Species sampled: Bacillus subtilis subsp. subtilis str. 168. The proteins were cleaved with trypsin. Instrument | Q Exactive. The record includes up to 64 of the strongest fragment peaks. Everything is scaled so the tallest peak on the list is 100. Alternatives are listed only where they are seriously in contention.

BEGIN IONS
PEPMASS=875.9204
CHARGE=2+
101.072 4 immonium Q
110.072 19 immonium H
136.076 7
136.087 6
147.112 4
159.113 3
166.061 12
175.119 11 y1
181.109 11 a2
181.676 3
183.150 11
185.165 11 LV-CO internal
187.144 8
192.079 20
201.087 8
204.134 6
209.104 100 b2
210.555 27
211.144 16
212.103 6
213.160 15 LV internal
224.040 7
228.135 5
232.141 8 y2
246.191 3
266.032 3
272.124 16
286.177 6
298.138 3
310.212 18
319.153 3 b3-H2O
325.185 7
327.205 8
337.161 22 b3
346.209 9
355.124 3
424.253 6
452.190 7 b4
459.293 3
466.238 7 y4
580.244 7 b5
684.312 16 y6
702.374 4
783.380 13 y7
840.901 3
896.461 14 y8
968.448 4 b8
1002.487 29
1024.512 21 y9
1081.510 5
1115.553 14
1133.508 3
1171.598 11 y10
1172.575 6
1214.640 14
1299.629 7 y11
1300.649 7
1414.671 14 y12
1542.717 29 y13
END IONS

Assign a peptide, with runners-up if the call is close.
AHQDQFQLVSMSFGR - 0.99

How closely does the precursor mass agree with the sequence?
Computed m/z 875.9201, giving +0.3 ppm error.

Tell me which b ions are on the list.
b2, b3, b4, b5 and b8.